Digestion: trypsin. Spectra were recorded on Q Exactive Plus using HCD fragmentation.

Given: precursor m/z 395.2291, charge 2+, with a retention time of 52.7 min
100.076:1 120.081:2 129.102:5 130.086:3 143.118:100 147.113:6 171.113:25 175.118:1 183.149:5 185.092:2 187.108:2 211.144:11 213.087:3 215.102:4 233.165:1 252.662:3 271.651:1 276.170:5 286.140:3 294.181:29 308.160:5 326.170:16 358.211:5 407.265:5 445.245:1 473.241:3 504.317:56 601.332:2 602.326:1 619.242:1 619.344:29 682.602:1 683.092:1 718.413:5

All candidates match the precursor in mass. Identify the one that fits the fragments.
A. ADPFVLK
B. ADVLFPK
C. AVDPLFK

Answer: C

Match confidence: near certain
Peak identities:
120.081 → Imm-F
129.102 → y1-H2O
130.086 → y1-NH3
143.118 → a2
147.113 → y1
171.113 → b2
183.149 → internal-PL-CO
185.092 → internal-DP-CO
187.108 → internal-VD-CO
211.144 → internal-PL
213.087 → internal-DP
215.102 → internal-VD
252.662 → y4 2+
276.170 → y2-H2O
286.140 → b3
294.181 → y2
326.170 → internal-DPL
358.211 → internal-PLF
407.265 → y3
473.241 → internal-DPLF
504.317 → y4
601.332 → y5-H2O
619.344 → y5
718.413 → y6